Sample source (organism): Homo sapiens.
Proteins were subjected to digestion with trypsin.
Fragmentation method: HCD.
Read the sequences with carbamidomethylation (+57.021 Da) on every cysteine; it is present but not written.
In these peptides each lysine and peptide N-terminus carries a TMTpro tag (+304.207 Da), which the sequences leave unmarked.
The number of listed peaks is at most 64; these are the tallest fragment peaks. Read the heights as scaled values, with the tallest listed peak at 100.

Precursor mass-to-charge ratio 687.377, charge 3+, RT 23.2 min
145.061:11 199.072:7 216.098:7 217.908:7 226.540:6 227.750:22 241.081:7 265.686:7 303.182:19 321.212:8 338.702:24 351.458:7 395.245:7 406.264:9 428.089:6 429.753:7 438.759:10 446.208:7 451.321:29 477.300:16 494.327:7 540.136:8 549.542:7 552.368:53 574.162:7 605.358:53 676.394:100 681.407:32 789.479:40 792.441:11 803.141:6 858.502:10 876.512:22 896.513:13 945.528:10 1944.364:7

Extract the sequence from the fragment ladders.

The 3+ precursor at m/z 687.377 corresponds to a neutral mass of 2059.109 Da.

y ladder (C-terminus first), start = water + proton (19.018):
y1 451.321: +432.303 = K(+304.21)
y2 552.368: +101.047 = T
y3 681.407: +129.039 = E
Last y ion to MH+: 1378.71 = a stretch that the mass alone does not identify

The b ladder begins at 1.007 (a proton) and is read from the N-terminus:
b1 406.264: +405.257 = T with the terminal +304.21
b2 477.300: +71.036 = A
b3 605.358: +128.058 = Q
b4 676.394: +71.036 = A
b5 789.479: +113.085 = L/I
b6 876.512: +87.033 = S

Given the precursor mass, the b ion at 876.512 and the y ion at 681.407 break bonds that are 503.20 apart: a stretch that the mass alone does not identify

Together the steps give TAQALS<503.20>ETK, with each open stretch written as its mass. L stands for leucine or isoleucine, which have the same mass.

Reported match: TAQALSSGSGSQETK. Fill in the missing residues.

503.20: SGSGSQ, 503.198 by calculation
The whole peptide comes to 2059.104 Da, against 2059.109 measured.

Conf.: 99%
Marked peaks: 145.061 internal SG, 216.098 internal SQ, 406.264 b1, 451.321 y1, 477.300 b2, 552.368 y2, 605.358 b3, 676.394 b4, 681.407 y3, 789.479 b5, 792.441 y4-NH3, 858.502 b6-H2O, 876.512 b6, 945.528 b7-H2O